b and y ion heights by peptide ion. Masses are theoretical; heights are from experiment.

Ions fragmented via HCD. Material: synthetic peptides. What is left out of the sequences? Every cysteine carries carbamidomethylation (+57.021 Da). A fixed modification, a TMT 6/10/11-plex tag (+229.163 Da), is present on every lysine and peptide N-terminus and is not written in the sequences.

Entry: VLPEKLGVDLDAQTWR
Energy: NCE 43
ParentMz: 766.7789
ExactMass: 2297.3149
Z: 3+
mz: [175.119, 329.239, 361.198, 442.323, 445.230, 462.246, 513.342, 569.884, 590.305, 598.394, 647.929, 661.342, 668.418, 705.442, 761.984, 776.369, 815.959, 819.498, 855.016, 889.453, 919.045, 929.007, 969.569, 985.549, 1004.480, 1103.548, 1160.569, 1273.654]
height: [39, 100, 9, 45, 6, 5, 14, 5, 3, 10, 3, 59, 7, 18, 2, 4, 2, 13, 2, 19, 1, 9, 2, 3, 5, 1, 8, 5]
assignment: ["y1", "b1", "y2", "b2", "y7(2+)", "y3", "b5(2+)", "b6(2+)", "y4", "b7(2+)", "b8(2+)", "y5", "b4", "b9(2+)", "b10(2+)", "y6", "y12(2+)", "b11(2+)", "b12(2+)", "y7", "b13(2+)", "y14(2+)", "b14(2+)", "y15(2+)", "y8", "y9", "y10", "y11"]

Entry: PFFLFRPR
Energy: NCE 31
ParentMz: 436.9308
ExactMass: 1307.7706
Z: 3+
mz: [136.589, 175.119, 214.640, 272.172, 288.174, 327.223, 344.716, 418.250, 428.273, 474.291, 491.785, 519.310, 567.837, 575.341, 621.360, 688.425, 734.444, 835.494, 881.512, 982.562]
height: [1, 28, 2, 35, 8, 3, 5, 8, 5, 93, 7, 16, 21, 17, 100, 10, 27, 7, 4, 5]
assignment: ["y2(2+)", "y1", "y3(2+)", "y2", "y4(2+)", "b1", "y5(2+)", "y6(2+)", "y3", "b2", "y7(2+)", "b6(2+)", "b7(2+)", "y4", "b3", "y5", "b4", "y6", "b5", "y7"]

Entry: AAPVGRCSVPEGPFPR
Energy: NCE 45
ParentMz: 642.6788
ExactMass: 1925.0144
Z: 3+
mz: [175.119, 210.124, 272.172, 301.207, 372.244, 391.248, 400.208, 419.240, 469.297, 471.263, 514.779, 516.293, 564.313, 568.366, 573.314, 612.840, 625.387, 677.361, 679.835, 702.357, 705.872, 729.370, 754.398, 777.896, 799.410, 813.414, 898.478, 941.519, 985.510, 1028.551, 1127.619, 1145.541, 1353.715, 1410.736]
height: [34, 4, 30, 53, 100, 11, 2, 4, 12, 3, 17, 10, 26, 39, 77, 3, 15, 19, 1, 11, 20, 3, 2, 3, 61, 2, 10, 4, 13, 2, 5, 13, 2, 2]
assignment: ["y1", "y3(2+)", "y2", "b1", "b2", "b6(2+)", "y7(2+)", "y3", "b3", "b7(2+)", "b8(2+)", "y4", "b9(2+)", "b4", "y5", "b10(2+)", "b5", "b11(2+)", "y12(2+)", "y6", "b12(2+)", "y13(2+)", "b13(2+)", "y14(2+)", "y7", "y15(2+)", "y8", "b7", "y9", "b8", "b9", "y10", "b11", "b12"]

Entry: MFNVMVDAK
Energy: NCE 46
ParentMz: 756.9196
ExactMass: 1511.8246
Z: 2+
mz: [361.211, 376.276, 447.313, 508.279, 562.340, 622.322, 661.408, 721.390, 792.449, 852.431, 891.517, 951.499, 1066.526]
height: [85, 27, 57, 46, 13, 100, 7, 31, 5, 10, 1, 2, 4]
assignment: ["b1", "y1", "y2", "b2", "y3", "b3", "y4", "b4", "y5", "b5", "y6", "b6", "b7"]

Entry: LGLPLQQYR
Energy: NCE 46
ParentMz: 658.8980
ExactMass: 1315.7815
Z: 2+
mz: [175.119, 338.182, 343.254, 400.276, 466.241, 513.360, 594.299, 610.413, 707.383, 723.497, 804.436, 851.555, 917.520, 974.542]
height: [37, 9, 29, 77, 5, 100, 4, 8, 3, 13, 16, 4, 1, 9]
assignment: ["y1", "y2", "b1", "b2", "y3", "b3", "y4", "b4", "y5", "b5", "y6", "b6", "y7", "y8"]

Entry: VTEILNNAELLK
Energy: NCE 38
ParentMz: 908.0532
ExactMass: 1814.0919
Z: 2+
mz: [329.239, 376.276, 430.286, 489.360, 559.329, 602.444, 672.413, 731.486, 785.497, 802.524, 916.567, 1013.583, 1030.609, 1084.620, 1143.693, 1213.663, 1256.778, 1326.747, 1385.820, 1439.831, 1486.868]
height: [67, 90, 28, 42, 100, 32, 55, 14, 29, 16, 13, 15, 16, 9, 16, 16, 6, 7, 3, 3, 5]
assignment: ["b1", "y1", "b2", "y2", "b3", "y3", "b4", "y4", "b5", "y5", "y6", "b7", "y7", "b8", "y8", "b9", "y9", "b10", "y10", "b11", "y11"]

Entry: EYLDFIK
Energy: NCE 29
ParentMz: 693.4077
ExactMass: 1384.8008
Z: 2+
mz: [359.213, 376.276, 489.360, 522.276, 635.360, 636.428, 750.387, 751.455, 864.539, 897.456, 1010.540, 1027.603]
height: [36, 42, 16, 21, 21, 100, 96, 25, 16, 21, 27, 32]
assignment: ["b1", "y1", "y2", "b2", "b3", "y3", "b4", "y4", "y5", "b5", "b6", "y6"]

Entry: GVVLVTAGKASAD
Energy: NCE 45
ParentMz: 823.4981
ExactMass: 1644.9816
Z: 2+
mz: [287.192, 386.260, 485.328, 598.413, 642.426, 697.481, 720.409, 721.461, 777.430, 798.529, 848.468, 869.566, 926.587, 949.515, 1048.584, 1161.668]
height: [62, 100, 90, 58, 3, 20, 4, 2, 7, 8, 4, 2, 2, 4, 2, 2]
assignment: ["b1", "b2", "b3", "b4", "b9(2+)", "b5", "y5", "b11(2+)", "y6", "b6", "y7", "b7", "b8", "y8", "y9", "y10"]